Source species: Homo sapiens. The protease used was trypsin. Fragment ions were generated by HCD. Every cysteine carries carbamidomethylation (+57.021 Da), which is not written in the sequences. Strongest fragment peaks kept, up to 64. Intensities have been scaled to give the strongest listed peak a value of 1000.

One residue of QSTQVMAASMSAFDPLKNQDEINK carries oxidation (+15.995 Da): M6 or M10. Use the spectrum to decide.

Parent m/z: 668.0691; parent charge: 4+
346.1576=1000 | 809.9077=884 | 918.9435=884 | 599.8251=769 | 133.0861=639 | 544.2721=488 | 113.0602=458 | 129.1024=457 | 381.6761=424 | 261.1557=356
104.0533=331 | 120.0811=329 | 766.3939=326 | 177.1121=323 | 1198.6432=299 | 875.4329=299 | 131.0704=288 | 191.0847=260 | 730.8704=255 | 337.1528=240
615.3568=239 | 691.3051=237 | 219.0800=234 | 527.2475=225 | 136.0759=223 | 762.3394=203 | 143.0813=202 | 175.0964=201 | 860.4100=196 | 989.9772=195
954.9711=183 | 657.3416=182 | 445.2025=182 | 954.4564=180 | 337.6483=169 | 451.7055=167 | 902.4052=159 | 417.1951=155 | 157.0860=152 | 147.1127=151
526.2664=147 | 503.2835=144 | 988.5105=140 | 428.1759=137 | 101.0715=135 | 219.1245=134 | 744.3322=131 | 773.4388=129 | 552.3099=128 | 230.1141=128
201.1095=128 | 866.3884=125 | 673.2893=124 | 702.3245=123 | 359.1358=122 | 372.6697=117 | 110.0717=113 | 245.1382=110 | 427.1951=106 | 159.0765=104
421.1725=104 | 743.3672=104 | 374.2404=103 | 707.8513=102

The observation of b6 at 691.3051, y15(2+) at 875.4329 and y16(2+) at 918.9435 is consistent with M6 and inconsistent with M10. Position of the modification: M6. Written out: QSTQVM(ox)AASMSAFDPLKNQDEINK.

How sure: 99%
Ion assignments: 147.1127: y1 | 261.1557: y2 | 374.2404: y3 | 503.2835: y4 | 860.4100: y7 | 988.5105: y8 | 1198.6432: y10 | 599.8251: y10(2+) | 657.3416: y11(2+) | 730.8704: y12(2+) | 766.3939: y13(2+) | 809.9077: y14(2+) | 875.4329: y15(2+) | 918.9435: y16(2+) | 954.4564: y17(2+) | 989.9772: y18(2+) | 445.2025: b4 | 544.2721: b5 | 691.3051: b6 | 762.3394: b7 | 129.1024: y1-18 | 427.1951: b4-18 | 428.1759: b4-17 | 526.2664: b5-18 | 527.2475: b5-17 | 673.2893: b6-18 | 744.3322: b7-18 | 902.4052: b9-18 | 101.0715: a1 | 143.0813: int. AA | 159.0765: int. AS | 191.0847: int. M(ox)A-28 | 219.0800: int. M(ox)A | 230.1141: int. TQ | 421.1725: int. SAFD | 104.0533: M immonium | 120.0811: F immonium